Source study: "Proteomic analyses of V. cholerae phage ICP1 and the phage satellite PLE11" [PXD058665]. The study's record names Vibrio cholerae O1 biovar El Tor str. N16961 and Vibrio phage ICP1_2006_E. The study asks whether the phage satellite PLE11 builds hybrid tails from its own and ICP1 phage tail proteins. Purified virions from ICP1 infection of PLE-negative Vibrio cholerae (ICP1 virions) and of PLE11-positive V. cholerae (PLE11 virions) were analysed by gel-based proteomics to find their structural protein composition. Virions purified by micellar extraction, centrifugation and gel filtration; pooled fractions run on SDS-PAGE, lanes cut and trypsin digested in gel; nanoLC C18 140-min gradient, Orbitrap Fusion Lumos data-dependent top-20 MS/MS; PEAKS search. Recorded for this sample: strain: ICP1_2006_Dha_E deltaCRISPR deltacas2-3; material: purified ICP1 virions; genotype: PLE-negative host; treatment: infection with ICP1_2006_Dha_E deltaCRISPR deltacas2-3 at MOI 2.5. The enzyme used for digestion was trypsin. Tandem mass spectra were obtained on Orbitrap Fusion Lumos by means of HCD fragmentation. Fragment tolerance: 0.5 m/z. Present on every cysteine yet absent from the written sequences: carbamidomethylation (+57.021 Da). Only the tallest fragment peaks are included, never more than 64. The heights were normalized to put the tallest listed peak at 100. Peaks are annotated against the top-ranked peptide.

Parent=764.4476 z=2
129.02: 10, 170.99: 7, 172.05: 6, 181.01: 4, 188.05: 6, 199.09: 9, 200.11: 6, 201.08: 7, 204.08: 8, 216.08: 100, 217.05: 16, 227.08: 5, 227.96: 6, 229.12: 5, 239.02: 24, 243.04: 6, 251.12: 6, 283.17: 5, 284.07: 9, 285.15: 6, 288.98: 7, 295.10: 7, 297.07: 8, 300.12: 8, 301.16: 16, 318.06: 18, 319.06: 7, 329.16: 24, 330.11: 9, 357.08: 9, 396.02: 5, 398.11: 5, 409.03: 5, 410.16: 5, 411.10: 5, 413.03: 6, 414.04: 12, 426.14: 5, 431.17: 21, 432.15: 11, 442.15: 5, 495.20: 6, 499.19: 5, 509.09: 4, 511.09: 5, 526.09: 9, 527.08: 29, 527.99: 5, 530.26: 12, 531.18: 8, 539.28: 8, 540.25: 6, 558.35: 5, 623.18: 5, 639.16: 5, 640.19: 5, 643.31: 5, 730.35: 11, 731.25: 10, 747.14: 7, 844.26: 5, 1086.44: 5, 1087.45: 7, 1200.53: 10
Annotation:
  204.08 y2 +GK
  318.06 y3 +N
  431.17 y4 +I
  530.26 y5 +V
  643.31 y6 +L
  730.35 y7 +S
  216.08 b2 +TN
  329.16 b3 +I
  442.15 b4 +L
  129.02 y1-H2O
  300.12 y3-H2O
  199.09 b2-NH3
  188.05 a2
  301.16 a3
Call: TNILENLSLVINGK - 99%
Monoisotopic mass: 1526.8668 Da
Matched intensity: 40%
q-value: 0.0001
Protein: Putative baseplate component (ORF73, F1D195)
Residues: 171-184
Measured neutral mass: 1526.881 Da